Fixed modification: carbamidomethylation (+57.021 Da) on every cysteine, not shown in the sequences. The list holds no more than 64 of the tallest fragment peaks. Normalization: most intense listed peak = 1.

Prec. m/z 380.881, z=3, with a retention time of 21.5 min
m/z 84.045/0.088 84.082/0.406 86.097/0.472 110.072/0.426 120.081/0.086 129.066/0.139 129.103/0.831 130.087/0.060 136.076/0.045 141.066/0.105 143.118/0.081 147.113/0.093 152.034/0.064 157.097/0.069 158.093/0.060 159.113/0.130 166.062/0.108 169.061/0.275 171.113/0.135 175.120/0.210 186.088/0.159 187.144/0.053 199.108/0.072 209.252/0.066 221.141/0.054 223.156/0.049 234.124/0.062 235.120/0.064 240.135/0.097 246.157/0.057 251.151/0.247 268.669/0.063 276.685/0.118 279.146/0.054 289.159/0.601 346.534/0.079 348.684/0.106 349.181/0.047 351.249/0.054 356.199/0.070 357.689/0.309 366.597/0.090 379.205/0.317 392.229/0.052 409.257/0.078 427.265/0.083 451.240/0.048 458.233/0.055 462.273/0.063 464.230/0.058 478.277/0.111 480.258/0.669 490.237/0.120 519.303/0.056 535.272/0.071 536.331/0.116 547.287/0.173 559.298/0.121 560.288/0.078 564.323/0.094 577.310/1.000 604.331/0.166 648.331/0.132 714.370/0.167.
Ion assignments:
y1+ +R	175.120
y3+ +GF	379.205
y4+ +T	480.258
y5+ +P	577.310
y5++	289.159
y6+ +H	714.370
y6++	357.689
y8++ +KI	478.277
b2+ +GQ	186.088
b4+ +KI	427.265
b5+ +H	564.323
y5-H2O+	559.298
y5-NH3+	560.288
y6-H2O++	348.684
b2-NH3+	169.061
b4-H2O+	409.257
a2+	158.093
a5+	536.331
internal PT-CO	171.113
internal PT	199.108
internal IH-CO	223.156
internal HP	235.120
internal IH	251.151
imm(Q-NH3)	84.045
imm(K-NH3)	84.082
imm(L/I)	86.097
imm(H)	110.072
imm(F)	120.081
Sequence: GQKIHPTGFR, probability 99%
Share of listed intensity explained: 64%; Precursor neutral mass: 1139.621 Da; Stretches of unproven order: G1-Q2, K3-I4, G8-F9

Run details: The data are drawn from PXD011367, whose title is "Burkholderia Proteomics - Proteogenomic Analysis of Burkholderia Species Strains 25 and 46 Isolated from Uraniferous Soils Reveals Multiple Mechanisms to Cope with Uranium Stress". Sample origin: Burkholderia sp. H5.7(2011). The digest was prepared with trypsin. Mass spectrometer: Q Exactive.